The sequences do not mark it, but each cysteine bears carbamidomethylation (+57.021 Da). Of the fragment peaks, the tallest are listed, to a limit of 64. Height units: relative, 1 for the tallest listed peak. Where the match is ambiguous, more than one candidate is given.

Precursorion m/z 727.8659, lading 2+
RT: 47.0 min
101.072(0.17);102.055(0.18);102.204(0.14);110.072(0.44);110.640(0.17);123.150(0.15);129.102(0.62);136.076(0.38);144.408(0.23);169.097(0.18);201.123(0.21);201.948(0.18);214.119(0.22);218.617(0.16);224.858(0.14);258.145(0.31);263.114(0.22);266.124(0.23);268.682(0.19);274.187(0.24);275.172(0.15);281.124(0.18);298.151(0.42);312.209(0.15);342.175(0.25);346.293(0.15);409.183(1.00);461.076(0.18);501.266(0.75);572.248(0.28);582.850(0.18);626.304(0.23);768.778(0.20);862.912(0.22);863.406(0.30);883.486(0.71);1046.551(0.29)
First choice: [Acetyl]-THQYPALTPEQK (confidence 90%)
PTMs: acetylation on the N-terminus | Precursor error: -2.0 ppm | Cleavages seen: 5 of 11 | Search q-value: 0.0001 | Protein match: Fructose-bisphosphate aldolase (ALDOC, A0A671WRF5) | Protein positions: 63-74 | Organism: Sparus aurata | Residues the ladder does not order: T1-H2, P5-T8, P9-E10, Q11-K12
Peaks accounted for:
101.072(0.17) immonium Q;102.055(0.18) immonium E;102.204(0.14) unassigned;110.072(0.44) immonium H;110.640(0.17) unassigned;123.150(0.15) unassigned;129.102(0.62) y1-H2O;136.076(0.38) immonium Y;144.408(0.23) unassigned;169.097(0.18) internal PA;201.123(0.21) unassigned;201.948(0.18) unassigned;214.119(0.22) unassigned;218.617(0.16) unassigned;224.858(0.14) unassigned;258.145(0.31) y2-NH3;263.114(0.22) b2-H2O;266.124(0.23) internal HQ;268.682(0.19) unassigned;274.187(0.24) unassigned;275.172(0.15) y2;281.124(0.18) b2;298.151(0.42) unassigned;312.209(0.15) unassigned;342.175(0.25) unassigned;346.293(0.15) unassigned;409.183(1.00) b3;461.076(0.18) unassigned;501.266(0.75) y4;572.248(0.28) b4;582.850(0.18) unassigned;626.304(0.23) unassigned;768.778(0.20) unassigned;862.912(0.22) unassigned;863.406(0.30) unassigned;883.486(0.71) y8;1046.551(0.29) y9

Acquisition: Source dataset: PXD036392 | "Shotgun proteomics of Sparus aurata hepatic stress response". The sample originates from Sparus aurata. The peptides come from proteins digested with trypsin. MS used: Q Exactive.